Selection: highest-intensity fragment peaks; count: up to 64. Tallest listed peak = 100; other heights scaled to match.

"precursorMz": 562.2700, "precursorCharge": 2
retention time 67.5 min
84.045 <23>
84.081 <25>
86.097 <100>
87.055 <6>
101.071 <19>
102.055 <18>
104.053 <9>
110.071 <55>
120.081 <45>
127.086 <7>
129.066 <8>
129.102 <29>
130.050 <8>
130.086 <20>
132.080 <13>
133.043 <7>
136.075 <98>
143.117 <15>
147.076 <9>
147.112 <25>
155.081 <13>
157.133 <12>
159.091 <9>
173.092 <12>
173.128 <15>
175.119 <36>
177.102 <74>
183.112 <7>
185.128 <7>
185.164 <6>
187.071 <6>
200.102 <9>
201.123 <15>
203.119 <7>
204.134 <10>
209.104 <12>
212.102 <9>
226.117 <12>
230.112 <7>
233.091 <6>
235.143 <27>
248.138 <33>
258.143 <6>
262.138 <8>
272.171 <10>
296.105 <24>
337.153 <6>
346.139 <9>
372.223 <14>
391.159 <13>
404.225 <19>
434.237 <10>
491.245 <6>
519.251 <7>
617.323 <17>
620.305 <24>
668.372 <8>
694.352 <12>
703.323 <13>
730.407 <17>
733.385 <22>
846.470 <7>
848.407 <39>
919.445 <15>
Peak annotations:
175.119  y(1) +R
404.225  y(4) +AAS
519.251  y(5) +D
620.305  y(6) +T
733.385  y(7) +L
848.407  y(8) +D
919.445  y(9) +A
391.159  b(3) +(+57.02)-FAD
177.102  a(1)
248.138  a(2)
212.102  AAS-18 internal
230.112  AAS internal
86.097  immonium L/I
120.081  immonium F
Candidate: (+57.02)-FADLTDAASR (prob. 90%)
Modifications: carbamidomethylation on the N-terminus
Calculated mass: 1122.5306 Da
Mass error: -4.5 ppm
Backbone bonds with an ion: 7 of 9
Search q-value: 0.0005
Protein match: Glial fibrillary acidic protein (Gfap, P03995)
Order not shown by the fragments: A7-S9

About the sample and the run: Sample: Mus musculus. Sample details: genotype: wild type. Protease used: trypsin. Note that the data were acquired on Q Exactive Plus with HCD fragmentation.